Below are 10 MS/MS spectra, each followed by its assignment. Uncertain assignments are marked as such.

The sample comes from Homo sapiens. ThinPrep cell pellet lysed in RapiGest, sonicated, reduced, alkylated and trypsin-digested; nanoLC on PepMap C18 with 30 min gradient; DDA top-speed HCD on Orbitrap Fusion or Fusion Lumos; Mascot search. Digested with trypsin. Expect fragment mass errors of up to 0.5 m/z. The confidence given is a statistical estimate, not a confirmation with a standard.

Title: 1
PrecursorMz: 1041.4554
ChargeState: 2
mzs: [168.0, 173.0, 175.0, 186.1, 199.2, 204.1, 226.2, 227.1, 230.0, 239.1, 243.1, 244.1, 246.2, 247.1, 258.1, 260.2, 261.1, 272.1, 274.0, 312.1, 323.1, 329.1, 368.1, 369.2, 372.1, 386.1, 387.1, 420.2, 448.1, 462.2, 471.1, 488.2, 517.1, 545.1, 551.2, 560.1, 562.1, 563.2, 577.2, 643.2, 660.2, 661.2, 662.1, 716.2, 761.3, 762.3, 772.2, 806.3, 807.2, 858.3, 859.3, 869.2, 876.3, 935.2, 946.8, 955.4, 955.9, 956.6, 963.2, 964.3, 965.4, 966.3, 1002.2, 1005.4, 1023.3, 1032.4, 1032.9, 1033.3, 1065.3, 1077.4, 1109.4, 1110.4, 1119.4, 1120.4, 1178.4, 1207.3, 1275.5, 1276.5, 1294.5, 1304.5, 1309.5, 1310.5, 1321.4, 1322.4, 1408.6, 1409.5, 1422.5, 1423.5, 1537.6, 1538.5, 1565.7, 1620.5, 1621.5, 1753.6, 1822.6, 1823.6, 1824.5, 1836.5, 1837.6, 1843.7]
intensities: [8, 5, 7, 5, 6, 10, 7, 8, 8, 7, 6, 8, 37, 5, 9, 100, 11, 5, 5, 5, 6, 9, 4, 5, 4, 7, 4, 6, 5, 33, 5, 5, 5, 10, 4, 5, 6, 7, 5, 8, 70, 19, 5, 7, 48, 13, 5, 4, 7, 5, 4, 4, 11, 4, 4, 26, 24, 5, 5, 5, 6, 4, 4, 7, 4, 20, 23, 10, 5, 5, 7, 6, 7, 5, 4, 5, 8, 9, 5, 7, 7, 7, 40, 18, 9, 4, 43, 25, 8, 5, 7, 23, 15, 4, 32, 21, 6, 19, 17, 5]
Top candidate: no reliable match

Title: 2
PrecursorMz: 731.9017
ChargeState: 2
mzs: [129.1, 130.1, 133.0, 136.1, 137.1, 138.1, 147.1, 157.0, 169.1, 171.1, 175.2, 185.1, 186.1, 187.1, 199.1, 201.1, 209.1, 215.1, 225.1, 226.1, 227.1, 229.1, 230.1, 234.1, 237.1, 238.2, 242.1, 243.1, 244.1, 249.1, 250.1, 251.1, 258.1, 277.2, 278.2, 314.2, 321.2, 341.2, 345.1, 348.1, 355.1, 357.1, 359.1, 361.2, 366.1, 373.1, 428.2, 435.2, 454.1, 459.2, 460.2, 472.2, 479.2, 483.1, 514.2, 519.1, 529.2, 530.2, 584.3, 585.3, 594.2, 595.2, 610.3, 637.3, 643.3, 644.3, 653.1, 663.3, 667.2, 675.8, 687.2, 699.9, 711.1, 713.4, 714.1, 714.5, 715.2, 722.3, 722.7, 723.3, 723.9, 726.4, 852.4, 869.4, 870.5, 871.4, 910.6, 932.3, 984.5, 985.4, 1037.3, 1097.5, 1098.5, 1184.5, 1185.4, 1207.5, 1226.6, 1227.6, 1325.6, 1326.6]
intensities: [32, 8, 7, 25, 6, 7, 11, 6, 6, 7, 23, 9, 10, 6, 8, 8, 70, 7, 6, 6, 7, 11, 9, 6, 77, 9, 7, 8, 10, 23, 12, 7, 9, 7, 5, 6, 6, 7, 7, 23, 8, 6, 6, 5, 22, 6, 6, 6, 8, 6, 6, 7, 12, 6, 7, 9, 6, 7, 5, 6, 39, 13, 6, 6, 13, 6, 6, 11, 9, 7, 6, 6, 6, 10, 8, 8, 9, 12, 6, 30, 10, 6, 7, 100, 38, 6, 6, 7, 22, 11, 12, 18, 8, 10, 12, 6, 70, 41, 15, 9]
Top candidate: HVEIDPEIQKVR - confident
PTMs: none; Elemental formula: C64H107N19O20; Precursor error: -3.5 ppm; Intensity explained: 54%; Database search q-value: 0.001; Protein: Keratin, type II cytoskeletal 4 (KRT4, P19013); Cleavage: one end was not made by the enzyme
Marked peaks:
m/z 175.2: y1 +R
m/z 530.2: y4 +QKV
m/z 643.3: y5 +I
m/z 869.4: y7 +PE
m/z 435.2: y7^2+
m/z 984.5: y8 +D
m/z 1097.5: y9 +I
m/z 1226.6: y10 +E
m/z 1325.6: y11 +V
m/z 237.1: b2 +HV
m/z 366.1: b3 +E
m/z 479.2: b4 +I
m/z 594.2: b5 +D
m/z 157.0: y1-H2O
m/z 852.4: y7-NH3
m/z 348.1: b3-H2O
m/z 209.1: a2
m/z 663.3: y11^2+ or a6
m/z 723.3: precursor-H2O^2+
m/z 595.2: b5 isotope
m/z 644.3: y5 isotope
m/z 870.5: y7 isotope
m/z 985.4: y8 isotope
m/z 1098.5: y9 isotope
m/z 1227.6: y10 isotope
m/z 1326.6: y11 isotope

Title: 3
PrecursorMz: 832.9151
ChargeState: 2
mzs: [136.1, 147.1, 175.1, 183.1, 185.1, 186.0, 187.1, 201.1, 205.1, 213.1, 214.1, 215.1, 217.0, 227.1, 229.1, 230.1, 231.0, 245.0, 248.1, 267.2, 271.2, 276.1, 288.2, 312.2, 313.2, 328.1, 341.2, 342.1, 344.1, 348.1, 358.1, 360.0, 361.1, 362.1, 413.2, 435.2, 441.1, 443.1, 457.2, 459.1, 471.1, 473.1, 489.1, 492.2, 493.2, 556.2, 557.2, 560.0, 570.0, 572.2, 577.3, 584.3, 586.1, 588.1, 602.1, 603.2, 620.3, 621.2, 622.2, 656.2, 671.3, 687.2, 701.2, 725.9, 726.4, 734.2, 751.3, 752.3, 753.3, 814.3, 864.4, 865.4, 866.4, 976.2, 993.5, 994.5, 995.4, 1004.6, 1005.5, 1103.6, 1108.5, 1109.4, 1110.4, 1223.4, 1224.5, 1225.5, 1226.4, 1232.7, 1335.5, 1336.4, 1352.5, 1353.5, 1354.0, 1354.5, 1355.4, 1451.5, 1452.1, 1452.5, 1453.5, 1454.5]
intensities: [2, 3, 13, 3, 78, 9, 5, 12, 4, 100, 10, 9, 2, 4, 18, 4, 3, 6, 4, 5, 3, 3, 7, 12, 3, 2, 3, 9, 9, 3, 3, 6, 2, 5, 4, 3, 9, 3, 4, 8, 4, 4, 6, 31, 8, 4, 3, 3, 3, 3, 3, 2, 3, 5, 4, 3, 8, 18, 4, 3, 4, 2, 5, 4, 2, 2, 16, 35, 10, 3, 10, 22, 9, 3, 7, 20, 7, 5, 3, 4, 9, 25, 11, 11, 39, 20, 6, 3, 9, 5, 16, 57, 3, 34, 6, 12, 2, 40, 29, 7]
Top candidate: VLVEDDEIMQ(deam)GFIR - probable
PTMs: deamidation on Q10; Elemental formula: C73H117N17O25S; Precursor error: +1.8 ppm; Intensity explained: 61%; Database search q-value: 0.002; Protein: Glycodelin (PAEP, P09466)
Marked peaks:
m/z 175.1: y1 +R
m/z 288.2: y2 +I
m/z 435.2: y3 +F
m/z 492.2: y4 +G
m/z 621.2: y5 +Q(deam)
m/z 752.3: y6 +M
m/z 865.4: y7 +I
m/z 994.5: y8 +E
m/z 1109.4: y9 +D
m/z 1224.5: y10 +D
m/z 1353.5: y11 +E
m/z 1452.5: y12 +V
m/z 213.1: b2 +VL
m/z 312.2: b3 +V
m/z 441.1: b4 +E
m/z 556.2: b5 +D
m/z 671.3: b6 +D
m/z 734.2: y6-H2O
m/z 1335.5: y11-H2O
m/z 185.1: a2
m/z 413.2: a4
m/z 493.2: y4 isotope
m/z 622.2: y5 isotope
m/z 753.3: y6 isotope
m/z 866.4: y7 isotope
m/z 995.4: y8 isotope
m/z 1110.4: y9 isotope
m/z 1225.5: y10 isotope
m/z 1453.5: y12 isotope

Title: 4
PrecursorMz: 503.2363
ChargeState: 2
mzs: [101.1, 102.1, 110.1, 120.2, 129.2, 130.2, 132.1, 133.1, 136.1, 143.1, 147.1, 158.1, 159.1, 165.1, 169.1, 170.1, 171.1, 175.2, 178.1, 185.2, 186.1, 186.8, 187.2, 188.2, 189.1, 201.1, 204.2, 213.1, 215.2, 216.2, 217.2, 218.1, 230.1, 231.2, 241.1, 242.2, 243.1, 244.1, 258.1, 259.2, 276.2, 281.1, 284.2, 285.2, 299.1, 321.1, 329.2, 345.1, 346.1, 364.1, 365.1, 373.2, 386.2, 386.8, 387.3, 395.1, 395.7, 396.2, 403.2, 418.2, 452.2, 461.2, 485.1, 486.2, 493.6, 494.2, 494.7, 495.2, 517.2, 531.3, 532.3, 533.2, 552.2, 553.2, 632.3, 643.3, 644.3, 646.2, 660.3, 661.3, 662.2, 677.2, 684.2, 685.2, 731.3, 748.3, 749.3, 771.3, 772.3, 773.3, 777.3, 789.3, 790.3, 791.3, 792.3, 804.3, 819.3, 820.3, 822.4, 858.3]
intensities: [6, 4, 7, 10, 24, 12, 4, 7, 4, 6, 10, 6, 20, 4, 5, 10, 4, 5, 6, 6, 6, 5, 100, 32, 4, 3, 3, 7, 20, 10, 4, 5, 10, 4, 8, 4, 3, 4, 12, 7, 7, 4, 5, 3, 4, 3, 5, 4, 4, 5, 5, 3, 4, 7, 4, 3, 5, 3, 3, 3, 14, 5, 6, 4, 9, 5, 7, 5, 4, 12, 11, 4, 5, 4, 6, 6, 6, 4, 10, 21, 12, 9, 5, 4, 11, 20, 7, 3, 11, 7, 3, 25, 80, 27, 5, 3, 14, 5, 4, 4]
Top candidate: EGAGVDMKAQ - probable
PTMs: none; Elemental formula: C40H68N12O16S; Precursor error: -1.6 ppm; Intensity explained: 29%; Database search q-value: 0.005; Protein: Armadillo repeat-containing X-linked protein 4 (ARMCX4, Q5H9R4); Cleavage: one end was not made by the enzyme
Marked peaks:
m/z 147.1: y1 +Q
m/z 218.1: y2 +A
m/z 748.3: y7
m/z 819.3: y8 +A
m/z 187.2: b2 +EG
m/z 258.1: b3 +A
m/z 660.3: b7
m/z 129.2: y1-H2O
m/z 201.1: y2-NH3
m/z 329.2: y3-NH3
m/z 169.1: b2-H2O
m/z 170.1: b2-NH3
m/z 396.2: b5-H2O
m/z 159.1: a2
m/z 230.1: a3
m/z 749.3: y7 isotope
m/z 820.3: y8 isotope

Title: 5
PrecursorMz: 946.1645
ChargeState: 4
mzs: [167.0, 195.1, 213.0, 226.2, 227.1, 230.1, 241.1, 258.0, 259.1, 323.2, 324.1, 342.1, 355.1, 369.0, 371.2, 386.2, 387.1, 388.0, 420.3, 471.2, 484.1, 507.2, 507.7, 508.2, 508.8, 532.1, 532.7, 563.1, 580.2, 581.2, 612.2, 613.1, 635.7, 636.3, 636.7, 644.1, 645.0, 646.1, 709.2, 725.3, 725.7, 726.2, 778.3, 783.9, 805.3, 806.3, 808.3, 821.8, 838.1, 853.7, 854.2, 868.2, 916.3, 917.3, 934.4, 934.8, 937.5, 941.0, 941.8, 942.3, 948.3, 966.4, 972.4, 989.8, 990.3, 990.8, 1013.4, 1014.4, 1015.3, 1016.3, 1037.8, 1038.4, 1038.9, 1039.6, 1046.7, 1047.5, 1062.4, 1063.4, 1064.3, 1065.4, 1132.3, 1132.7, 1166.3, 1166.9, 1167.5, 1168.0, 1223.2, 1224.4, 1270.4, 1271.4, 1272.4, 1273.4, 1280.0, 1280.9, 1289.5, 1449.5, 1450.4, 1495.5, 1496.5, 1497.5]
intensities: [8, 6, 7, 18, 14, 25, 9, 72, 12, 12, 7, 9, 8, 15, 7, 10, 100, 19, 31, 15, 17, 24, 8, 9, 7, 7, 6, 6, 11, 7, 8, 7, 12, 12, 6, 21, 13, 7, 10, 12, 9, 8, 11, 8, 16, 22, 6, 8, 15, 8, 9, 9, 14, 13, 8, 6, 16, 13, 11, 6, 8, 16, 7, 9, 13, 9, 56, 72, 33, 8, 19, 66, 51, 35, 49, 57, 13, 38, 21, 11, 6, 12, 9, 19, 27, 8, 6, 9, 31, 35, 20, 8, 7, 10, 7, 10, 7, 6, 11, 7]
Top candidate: C(cam)PEPC(cam)PPPKC(cam)PEPC(cam)PPPKC(cam)PQPC(cam)PPQQC(cam)QQK isolated at M+1 - probable
PTMs: carbamidomethylation on C1, carbamidomethylation on C5, carbamidomethylation on C10, carbamidomethylation on C14, carbamidomethylation on C19, carbamidomethylation on C23 and carbamidomethylation on C28; Elemental formula: C158H246N46O48S7; Intensity explained: 45%
Marked peaks:
m/z 563.1: y4
m/z 916.3: y7 +PQQ
m/z 1013.4: y8 +P
m/z 507.2: y8^2+
m/z 1270.4: y10 +PC(cam)
m/z 635.7: y10^2+
m/z 1495.5: y12 +PQ
m/z 941.0: y15^2+ +PKC(cam)
m/z 1038.4: y17^2+ +PP
m/z 1166.9: y19^2+ +PC(cam)
m/z 778.3: y19^3+
m/z 1280.0: y21^2+ +PE
m/z 1014.4: y25^3+
m/z 1046.7: y26^3+ +P
m/z 258.0: b2 +C(cam)P
m/z 387.1: b3 +E
m/z 484.1: b4 +P
m/z 644.1: b5 +C(cam)
m/z 612.2: b10^2+
m/z 1449.5: b12 +PE
m/z 725.3: b12^2+
m/z 854.2: b14^2+ +PC(cam)
m/z 386.2: y3-NH3
m/z 369.0: b3-H2O
m/z 230.1: a2
m/z 1063.4: b9 or b18^2+
m/z 388.0: b3 isotope
m/z 1450.4: b12 isotope

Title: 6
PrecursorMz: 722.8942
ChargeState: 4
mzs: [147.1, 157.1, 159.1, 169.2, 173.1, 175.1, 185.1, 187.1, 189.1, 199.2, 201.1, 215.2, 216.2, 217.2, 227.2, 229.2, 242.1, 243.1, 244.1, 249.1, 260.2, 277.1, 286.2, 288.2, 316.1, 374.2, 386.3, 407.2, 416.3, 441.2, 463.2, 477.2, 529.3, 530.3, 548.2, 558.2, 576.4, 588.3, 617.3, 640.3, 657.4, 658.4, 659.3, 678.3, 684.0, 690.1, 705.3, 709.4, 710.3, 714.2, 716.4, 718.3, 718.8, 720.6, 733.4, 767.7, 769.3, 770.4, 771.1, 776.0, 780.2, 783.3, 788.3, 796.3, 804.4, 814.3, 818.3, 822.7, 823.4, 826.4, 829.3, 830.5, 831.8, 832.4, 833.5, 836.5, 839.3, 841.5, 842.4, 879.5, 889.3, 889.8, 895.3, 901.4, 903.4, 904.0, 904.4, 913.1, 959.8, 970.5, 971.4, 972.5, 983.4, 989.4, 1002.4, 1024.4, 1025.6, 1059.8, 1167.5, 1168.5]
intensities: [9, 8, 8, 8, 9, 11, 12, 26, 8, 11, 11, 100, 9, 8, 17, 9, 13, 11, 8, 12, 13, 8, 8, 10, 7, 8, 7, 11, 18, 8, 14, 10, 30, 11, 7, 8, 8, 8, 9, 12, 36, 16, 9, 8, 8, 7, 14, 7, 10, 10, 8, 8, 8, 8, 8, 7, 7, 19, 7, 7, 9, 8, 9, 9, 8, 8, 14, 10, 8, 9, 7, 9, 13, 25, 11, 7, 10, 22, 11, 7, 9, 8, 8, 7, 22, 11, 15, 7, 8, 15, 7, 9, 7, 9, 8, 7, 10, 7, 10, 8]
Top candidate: TLAE(me)EQHKNQLLQEELEALQLQLR - unlikely or TLAEE(me)QHKNQLLQEELEALQLQLR - unlikely or TLAEEQHKNQLLQEE(me)LEALQLQLR - unlikely or TLAEEQHKNQLLQE(me)ELEALQLQLR - unlikely
Protein: Periplakin (PPL, O60437)
Marked peaks, assuming the first:
m/z 175.1: y1 +R
m/z 288.2: y2 +L
m/z 416.3: y3 +Q
m/z 529.3: y4 +L
m/z 657.4: y5 +Q
m/z 770.4: y6 +L
m/z 841.5: y7 +A
m/z 970.5: y8 +E
m/z 215.2: b2 +TL
m/z 286.2: b3 +A
m/z 558.2: b5 +E(me)E
m/z 823.4: b7 +QH
m/z 710.3: b12^2+
m/z 157.1: y1-H2O
m/z 187.1: a2
m/z 640.3: y5-NH3 or b16^3+
m/z 530.3: y4 isotope
m/z 658.4: y5 isotope
m/z 842.4: y7 isotope
m/z 971.4: y8 isotope

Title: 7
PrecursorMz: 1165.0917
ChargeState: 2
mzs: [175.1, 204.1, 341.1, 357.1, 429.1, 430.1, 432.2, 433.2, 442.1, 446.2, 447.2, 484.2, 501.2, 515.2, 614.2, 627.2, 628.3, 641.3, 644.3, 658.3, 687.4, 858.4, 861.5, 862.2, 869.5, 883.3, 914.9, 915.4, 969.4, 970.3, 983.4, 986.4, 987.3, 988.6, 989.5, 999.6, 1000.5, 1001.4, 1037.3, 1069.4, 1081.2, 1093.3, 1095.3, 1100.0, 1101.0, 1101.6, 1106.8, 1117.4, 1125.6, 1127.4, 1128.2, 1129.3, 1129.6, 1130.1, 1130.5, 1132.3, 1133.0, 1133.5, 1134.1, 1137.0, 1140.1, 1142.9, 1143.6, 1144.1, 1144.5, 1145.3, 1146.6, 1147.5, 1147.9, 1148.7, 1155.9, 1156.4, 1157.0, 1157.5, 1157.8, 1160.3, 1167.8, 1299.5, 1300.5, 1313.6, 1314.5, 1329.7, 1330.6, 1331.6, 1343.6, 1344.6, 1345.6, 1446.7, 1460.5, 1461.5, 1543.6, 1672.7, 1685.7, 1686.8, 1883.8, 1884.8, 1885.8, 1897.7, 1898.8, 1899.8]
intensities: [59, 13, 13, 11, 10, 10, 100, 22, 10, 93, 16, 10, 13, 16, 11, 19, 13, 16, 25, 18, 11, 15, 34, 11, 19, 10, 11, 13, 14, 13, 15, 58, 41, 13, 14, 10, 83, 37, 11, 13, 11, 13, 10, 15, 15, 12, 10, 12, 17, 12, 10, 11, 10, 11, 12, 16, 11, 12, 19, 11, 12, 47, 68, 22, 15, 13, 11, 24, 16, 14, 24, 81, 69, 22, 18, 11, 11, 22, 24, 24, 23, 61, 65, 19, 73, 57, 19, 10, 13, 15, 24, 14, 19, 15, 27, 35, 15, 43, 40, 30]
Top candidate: unassigned

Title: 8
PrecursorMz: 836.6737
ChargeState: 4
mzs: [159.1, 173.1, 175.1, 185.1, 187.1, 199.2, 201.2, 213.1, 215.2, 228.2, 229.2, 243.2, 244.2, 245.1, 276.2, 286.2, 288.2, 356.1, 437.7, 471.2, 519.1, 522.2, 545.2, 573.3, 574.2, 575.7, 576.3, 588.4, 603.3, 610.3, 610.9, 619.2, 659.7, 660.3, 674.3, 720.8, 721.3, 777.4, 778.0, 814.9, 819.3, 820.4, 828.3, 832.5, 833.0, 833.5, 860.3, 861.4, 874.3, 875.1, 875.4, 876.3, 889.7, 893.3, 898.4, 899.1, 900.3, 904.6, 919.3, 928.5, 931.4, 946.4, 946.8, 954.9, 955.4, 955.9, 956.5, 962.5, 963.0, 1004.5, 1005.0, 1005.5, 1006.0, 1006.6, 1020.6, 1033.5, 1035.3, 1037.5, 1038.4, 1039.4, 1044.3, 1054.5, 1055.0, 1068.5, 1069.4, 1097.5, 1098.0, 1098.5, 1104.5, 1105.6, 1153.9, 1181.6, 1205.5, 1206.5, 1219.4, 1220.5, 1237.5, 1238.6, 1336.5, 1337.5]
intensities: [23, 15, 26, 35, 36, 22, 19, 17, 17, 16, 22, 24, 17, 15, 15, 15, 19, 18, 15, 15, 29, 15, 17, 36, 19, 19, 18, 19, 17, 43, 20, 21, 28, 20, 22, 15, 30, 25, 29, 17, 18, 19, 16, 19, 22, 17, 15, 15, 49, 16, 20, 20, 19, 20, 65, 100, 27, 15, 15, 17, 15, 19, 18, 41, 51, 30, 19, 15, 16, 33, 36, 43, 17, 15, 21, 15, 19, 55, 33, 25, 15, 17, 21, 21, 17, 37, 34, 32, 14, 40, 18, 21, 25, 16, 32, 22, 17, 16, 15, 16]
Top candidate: unidentified

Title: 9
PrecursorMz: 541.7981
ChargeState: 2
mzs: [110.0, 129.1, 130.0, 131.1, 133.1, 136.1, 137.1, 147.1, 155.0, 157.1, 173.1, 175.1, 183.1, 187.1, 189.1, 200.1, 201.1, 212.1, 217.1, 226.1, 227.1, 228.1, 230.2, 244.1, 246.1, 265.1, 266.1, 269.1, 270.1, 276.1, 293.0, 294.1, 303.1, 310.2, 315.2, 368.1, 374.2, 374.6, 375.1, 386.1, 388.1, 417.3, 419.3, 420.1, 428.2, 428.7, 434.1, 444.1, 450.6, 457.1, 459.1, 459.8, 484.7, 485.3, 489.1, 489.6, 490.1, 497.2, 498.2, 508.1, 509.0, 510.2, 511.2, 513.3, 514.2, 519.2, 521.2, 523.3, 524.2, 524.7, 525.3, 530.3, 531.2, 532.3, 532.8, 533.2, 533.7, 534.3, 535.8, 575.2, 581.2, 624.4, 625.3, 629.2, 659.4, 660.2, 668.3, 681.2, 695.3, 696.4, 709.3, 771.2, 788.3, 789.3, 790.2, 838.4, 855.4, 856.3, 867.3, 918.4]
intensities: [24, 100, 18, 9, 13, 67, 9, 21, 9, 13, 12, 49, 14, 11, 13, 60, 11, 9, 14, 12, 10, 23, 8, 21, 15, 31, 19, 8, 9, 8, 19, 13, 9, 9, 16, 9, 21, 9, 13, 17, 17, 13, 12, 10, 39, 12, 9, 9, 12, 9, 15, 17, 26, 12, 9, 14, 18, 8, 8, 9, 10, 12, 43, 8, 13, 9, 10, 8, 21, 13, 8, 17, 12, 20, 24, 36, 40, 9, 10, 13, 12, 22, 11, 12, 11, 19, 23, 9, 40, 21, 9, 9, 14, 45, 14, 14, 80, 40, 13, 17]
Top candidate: NLC(cam)AIHAKR - confident
PTMs: carbamidomethylation on C3; Elemental formula: C45H79N17O12S; Precursor error: +0.2 ppm; Intensity explained: 34%; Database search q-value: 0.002; Cleavage: one end was not made by the enzyme
Marked peaks:
m/z 175.1: y1 +R
m/z 303.1: y2 +K
m/z 374.2: y3 +A
m/z 511.2: y4 +H
m/z 624.4: y5 +I
m/z 695.3: y6 +A
m/z 855.4: y7 +C(cam)
m/z 428.2: y7^2+
m/z 228.1: b2 +NL
m/z 388.1: b3 +C(cam)
m/z 459.1: b4 +A
m/z 709.3: b6 +IH
m/z 157.1: y1-H2O
m/z 200.1: a2
m/z 533.2: precursor-H2O^2+
m/z 533.7: precursor-NH3^2+
m/z 110.0: imm(H)
m/z 625.3: y5 isotope
m/z 696.4: y6 isotope
m/z 856.3: y7 isotope

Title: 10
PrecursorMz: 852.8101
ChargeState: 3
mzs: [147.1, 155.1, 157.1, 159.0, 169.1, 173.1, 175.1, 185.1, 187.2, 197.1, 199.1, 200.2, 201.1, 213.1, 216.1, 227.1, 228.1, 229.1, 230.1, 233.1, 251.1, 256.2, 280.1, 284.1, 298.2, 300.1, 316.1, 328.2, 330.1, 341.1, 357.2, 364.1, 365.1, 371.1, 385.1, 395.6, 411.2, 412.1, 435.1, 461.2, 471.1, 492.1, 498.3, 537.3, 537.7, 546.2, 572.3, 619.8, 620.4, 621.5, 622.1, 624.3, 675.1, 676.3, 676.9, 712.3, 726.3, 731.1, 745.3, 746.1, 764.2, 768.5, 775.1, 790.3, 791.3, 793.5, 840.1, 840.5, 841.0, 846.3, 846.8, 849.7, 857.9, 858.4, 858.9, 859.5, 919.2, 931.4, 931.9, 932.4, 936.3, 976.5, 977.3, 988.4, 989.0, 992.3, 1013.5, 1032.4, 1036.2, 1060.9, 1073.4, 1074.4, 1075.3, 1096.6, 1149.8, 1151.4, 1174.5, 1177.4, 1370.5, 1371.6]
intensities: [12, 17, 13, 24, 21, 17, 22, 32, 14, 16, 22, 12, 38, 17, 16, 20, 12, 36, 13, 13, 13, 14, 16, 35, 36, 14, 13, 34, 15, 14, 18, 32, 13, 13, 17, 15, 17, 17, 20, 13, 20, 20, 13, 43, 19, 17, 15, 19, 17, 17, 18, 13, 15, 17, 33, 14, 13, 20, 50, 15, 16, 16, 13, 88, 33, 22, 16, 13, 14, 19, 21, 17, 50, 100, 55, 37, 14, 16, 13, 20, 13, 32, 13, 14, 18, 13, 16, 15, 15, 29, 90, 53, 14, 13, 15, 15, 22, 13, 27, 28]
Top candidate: not identified